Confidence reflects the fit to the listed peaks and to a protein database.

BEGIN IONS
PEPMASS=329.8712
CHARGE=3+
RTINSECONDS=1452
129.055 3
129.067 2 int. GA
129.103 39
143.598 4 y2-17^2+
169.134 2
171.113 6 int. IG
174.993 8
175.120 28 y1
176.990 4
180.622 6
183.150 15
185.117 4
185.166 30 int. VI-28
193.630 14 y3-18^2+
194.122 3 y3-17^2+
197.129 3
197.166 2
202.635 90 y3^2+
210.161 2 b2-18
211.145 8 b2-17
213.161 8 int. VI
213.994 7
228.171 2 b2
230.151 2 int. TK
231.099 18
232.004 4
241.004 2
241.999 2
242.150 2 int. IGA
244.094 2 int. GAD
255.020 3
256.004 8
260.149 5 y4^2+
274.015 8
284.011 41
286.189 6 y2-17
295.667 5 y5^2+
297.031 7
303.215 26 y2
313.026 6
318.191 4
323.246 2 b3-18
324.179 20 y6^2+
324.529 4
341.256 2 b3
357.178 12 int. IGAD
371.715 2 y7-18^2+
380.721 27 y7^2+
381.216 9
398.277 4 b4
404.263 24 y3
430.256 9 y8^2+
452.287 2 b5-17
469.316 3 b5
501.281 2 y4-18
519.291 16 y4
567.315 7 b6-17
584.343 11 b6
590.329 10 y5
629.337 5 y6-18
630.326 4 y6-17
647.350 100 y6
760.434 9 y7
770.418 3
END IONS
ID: KVIGADTKR
Probability: 99%
Close rivals: none
Modified residues: none; Molecular formula: C42H78N14O13; Calculated mass: 986.5873 Da; Precursor mass error: +4.5 ppm; Explained intensity: 71%; Protein match: Isopentenyl-diphosphate delta-isomerase 2 (IDI2, Q9BXS1); Protein positions: 29-37; Taxon: Homo sapiens; Stretches of unproven order: none

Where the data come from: The sample originates from Homo sapiens. Precursor fragmentation: HCD.